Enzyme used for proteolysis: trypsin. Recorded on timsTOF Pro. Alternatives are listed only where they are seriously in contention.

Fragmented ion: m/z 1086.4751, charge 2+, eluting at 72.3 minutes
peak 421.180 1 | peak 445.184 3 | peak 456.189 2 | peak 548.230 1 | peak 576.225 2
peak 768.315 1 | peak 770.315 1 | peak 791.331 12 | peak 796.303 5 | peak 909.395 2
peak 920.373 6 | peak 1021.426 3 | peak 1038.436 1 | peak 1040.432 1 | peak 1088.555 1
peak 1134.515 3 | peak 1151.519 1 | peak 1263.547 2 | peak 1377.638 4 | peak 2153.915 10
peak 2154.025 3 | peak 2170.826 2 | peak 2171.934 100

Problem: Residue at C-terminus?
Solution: It is lysine (K).

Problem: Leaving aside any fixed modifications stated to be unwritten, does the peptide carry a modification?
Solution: Yes, this peptide has carbamidomethylation on C1 and carbamidomethylation on C18.

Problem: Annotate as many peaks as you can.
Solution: 421.180 -> y_3; 445.184 -> b_4; 548.230 -> a_5; 576.225 -> b_5; 768.315 -> a_7; 791.331 -> y_7; 796.303 -> b_7; 909.395 -> b_8; 920.373 -> y_8; 1021.426 -> y_9; 1038.436 -> b_9; 1134.515 -> y_10; 1151.519 -> b_10; 1263.547 -> y_11; 2171.934 -> precursor

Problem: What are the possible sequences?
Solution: C(+57.02)QGVMGYLELTEPDSANC(+57.02)K, probability 99%

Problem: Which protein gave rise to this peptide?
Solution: Ribonuclease A-domain domain-containing protein (GSONMT00032415001, A0A060X0G1, Oncorhynchus mykiss), residues 35 to 53.

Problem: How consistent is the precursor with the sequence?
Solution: The computed m/z is 1086.4739; the error is therefore +1.1 ppm.

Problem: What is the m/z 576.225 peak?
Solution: Identity of m/z 576.225: b_5 - the first 5 residues (CQGVM), charge 1+.

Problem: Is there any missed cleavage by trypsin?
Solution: No, none.